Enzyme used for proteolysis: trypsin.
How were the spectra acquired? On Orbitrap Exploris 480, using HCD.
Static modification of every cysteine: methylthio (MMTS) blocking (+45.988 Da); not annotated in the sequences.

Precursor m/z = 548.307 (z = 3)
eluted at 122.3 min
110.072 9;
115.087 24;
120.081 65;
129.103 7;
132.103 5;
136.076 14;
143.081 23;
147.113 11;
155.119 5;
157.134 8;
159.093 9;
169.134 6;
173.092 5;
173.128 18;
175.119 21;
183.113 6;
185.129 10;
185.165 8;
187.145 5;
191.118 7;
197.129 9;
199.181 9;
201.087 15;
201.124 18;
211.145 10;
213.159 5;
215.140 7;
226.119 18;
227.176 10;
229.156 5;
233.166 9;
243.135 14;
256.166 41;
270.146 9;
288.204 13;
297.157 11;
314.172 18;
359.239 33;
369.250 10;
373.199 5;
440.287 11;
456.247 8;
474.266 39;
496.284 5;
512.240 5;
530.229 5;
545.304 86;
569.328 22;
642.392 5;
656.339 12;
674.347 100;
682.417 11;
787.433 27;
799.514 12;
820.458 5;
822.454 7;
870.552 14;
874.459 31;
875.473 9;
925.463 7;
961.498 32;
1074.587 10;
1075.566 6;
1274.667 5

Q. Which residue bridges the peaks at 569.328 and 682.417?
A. Peak-to-peak difference 113.089; matches leucine or isoleucine (L/I), residue mass 113.084.

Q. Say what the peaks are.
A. 175.12 -> y1, 288.20 -> y2, 359.24 -> y3, 474.27 -> y4, 545.30 -> y5, 674.35 -> y6, 787.43 -> y7, 874.46 -> y8, 961.50 -> y9, 1074.59 -> y10, 1274.67 -> y12, 143.08 -> b2, 256.17 -> b3, 369.25 -> b4, 440.29 -> b5, 569.33 -> b6, 682.42 -> b7, 656.34 -> y6-H2O, 115.09 -> a2, 157.13 -> int(AL-CO), 173.09 -> int(AE-CO), 173.13 -> int(LS-CO), 183.11 -> int(LS-H2O), 185.13 -> int(AL), 199.18 -> int(LL-CO), 201.09 -> int(AE), 201.12 -> int(LS), 215.14 -> int(EL-CO), 227.18 -> int(LL), 243.14 -> int(EL), 314.17 -> int(LAE)

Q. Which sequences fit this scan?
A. AALLAELSSLEADALR
Conf.: 99%

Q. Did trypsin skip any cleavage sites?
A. No, none.

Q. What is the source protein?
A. UDP-N-acetylhexosamine pyrophosphorylase-like protein 1 (Uap1l1, B5DEH4), residues 32 to 47; the same sequence is also encoded elsewhere (other genes: 1).

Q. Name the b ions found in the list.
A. b2, b3, b4, b5, b6 and b7.

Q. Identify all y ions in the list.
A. y1, y2, y3, y4, y5, y6, y7, y8, y9, y10 and y12.